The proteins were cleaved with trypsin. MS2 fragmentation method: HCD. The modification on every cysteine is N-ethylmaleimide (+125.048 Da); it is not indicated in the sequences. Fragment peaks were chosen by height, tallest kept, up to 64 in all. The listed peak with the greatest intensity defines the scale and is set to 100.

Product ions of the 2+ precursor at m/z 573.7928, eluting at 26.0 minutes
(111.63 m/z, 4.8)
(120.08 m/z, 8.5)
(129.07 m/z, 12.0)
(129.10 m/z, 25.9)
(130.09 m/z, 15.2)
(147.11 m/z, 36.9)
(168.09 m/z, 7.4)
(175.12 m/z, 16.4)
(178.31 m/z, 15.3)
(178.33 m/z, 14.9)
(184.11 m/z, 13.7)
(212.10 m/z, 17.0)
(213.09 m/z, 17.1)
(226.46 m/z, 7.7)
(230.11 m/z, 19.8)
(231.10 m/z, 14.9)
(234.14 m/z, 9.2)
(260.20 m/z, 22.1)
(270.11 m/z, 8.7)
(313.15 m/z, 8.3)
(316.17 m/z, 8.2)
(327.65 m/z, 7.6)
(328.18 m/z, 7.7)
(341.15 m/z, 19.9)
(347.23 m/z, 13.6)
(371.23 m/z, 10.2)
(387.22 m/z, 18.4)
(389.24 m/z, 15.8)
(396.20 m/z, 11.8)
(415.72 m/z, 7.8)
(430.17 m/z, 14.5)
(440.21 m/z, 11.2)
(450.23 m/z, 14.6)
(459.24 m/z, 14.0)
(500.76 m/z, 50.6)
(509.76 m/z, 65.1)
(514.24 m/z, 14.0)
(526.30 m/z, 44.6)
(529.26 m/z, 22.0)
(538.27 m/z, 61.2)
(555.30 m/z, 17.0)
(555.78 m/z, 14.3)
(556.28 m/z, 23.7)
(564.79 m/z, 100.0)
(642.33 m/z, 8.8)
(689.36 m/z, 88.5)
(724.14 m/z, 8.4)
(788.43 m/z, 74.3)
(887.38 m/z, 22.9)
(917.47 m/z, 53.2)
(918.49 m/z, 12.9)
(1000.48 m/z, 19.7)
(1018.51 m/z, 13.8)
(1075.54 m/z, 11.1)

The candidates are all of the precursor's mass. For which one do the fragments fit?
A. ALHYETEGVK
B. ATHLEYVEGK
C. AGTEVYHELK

Option C. Ion types: b and y; matched: 4 for A, 4 for B and 16 for C.

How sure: 99%
Ions assigned: 564.79: parent-H2O++, 689.36: y5+, 788.43: y6+, 509.76: y8++, 538.27: y9++, 917.47: y7+, 500.76: y8-H2O++, 526.30: y4+, 147.11: y1+, 129.10: y1-H2O+, 887.38: b8+, 260.20: y2+, 529.26: y9-H2O++, 341.15: b4-H2O+, 230.11: b3+, 1000.48: b9+, 213.09: internal-TE-H2O, 212.10: b3-H2O+, 389.24: y3+, 130.09: y1-NH3+, 231.10: internal-TE, 450.23: y7-H2O++, 430.17: internal-YHE, 459.24: y7++, 1018.51: y8+, 129.07: b2+, 440.21: b5-H2O+, 1075.54: y9+, 371.23: y3-H2O+